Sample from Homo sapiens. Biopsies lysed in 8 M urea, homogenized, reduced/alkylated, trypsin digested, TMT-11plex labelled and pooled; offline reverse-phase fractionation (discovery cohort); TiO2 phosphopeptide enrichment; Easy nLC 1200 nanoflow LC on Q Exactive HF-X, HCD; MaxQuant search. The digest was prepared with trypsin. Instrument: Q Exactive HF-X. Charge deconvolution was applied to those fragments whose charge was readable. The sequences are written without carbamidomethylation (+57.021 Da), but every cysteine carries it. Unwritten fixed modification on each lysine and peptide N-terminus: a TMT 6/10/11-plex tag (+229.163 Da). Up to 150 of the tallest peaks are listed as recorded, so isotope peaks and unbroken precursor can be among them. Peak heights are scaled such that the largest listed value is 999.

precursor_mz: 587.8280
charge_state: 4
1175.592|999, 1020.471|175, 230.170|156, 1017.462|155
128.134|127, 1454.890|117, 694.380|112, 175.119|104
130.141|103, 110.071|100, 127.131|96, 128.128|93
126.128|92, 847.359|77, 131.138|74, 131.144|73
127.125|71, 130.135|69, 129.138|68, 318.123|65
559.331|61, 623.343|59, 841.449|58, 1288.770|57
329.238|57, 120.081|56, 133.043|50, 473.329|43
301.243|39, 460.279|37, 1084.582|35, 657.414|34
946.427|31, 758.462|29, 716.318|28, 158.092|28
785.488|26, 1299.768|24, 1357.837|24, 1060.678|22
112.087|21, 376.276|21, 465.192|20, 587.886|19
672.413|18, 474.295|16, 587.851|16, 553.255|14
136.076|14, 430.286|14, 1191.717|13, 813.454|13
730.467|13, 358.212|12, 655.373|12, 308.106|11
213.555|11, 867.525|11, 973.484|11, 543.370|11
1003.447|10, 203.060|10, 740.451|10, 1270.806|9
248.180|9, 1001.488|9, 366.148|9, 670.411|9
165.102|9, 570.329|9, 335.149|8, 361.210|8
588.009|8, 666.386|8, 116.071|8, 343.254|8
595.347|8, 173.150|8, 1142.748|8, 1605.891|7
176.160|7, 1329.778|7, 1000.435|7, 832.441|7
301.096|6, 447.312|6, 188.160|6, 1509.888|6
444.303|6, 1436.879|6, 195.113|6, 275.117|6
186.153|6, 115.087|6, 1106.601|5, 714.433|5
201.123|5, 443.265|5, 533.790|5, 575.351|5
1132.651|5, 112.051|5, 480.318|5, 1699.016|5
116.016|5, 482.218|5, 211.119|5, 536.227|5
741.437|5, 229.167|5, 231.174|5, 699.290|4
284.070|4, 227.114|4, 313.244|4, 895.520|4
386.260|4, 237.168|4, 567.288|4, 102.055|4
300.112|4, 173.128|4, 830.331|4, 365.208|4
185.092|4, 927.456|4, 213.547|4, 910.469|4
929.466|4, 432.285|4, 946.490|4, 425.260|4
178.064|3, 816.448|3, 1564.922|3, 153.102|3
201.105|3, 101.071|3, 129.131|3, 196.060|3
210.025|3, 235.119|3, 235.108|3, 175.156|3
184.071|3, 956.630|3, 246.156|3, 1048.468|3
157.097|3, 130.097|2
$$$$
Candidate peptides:
1) TIDLCNNPMTKEPK	strong, 90%
Modifications: only the fixed ones
Formula: C93[13C]12H177N22[15N]3O30S2
Calculated monoisotopic mass: 2347.2848 Da
Matched intensity: 30%
Cleavages seen: 11 of 13
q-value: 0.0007
Neutral mass: 2347.283 Da
Residues the ladder does not order: T1-I2, K11-E12
Peak labels:
Imm-E: 102.055
reporter: 126.128
reporter: 127.125
reporter: 127.131
reporter: 128.128
reporter: 128.134
reporter: 129.131
reporter: 129.138
reporter: 130.135
reporter: 130.141
reporter: 131.138
reporter: 131.144
Imm-C(cam): 133.043
whole tag: 230.170
whole tag M+1: 231.174
y2^2: 237.168
y1: 376.276
b2: 444.303
y2: 473.329
y4^2: 480.318
b3: 559.331
b4: 672.413
b5: 832.441
b6-NH3: 929.466
b6: 946.490
y5: 1060.678
y6: 1191.717
y7: 1288.770